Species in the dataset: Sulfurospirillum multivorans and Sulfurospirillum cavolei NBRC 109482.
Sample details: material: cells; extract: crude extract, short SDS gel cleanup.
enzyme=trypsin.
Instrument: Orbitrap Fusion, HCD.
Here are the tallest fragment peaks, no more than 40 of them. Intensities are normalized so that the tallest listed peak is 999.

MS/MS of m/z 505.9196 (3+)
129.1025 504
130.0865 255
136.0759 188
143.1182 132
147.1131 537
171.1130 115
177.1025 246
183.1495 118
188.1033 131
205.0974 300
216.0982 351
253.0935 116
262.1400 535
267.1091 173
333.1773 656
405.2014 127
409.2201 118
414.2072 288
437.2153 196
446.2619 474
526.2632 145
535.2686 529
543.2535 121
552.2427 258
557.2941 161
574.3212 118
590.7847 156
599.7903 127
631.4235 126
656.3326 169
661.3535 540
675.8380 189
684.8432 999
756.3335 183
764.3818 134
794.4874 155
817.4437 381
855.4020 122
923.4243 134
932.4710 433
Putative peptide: FGLEHN(deam)GVSQIADK, probability 99%
Modified residues: deamidation on N6 | Backbone bonds with an ion: 13 of 13 | Protein match: Formate dehydrogenase, catalytic subunit alpha FdhA (fdhA3, A0AA86AQU3) | Species: Sulfurospirillum multivorans | Residues whose order the peaks leave open: none
Identified fragments: y1-18 129.1025 | y1-17 130.0865 | internal GL-28 143.1182 | y1 147.1131 | internal GL 171.1130 | a2 177.1025 | internal SQ-28 188.1033 | b2 205.0974 | internal SQ 216.0982 | internal HN(deam) 253.0935 | y2 262.1400 | internal EH 267.1091 | y3 333.1773 | internal GLEH 437.2153 | y4 446.2619 | y10-18^2 526.2632 | y10^2 535.2686 | y5-17 557.2941 | y5 574.3212 | y11-18^2 590.7847 | y11^2 599.7903 | y12^2 656.3326 | y6 661.3535 | y13-18^2 675.8380 | y13^2 684.8432 | b7 756.3335 | y8 817.4437 | b8 855.4020 | y9 932.4710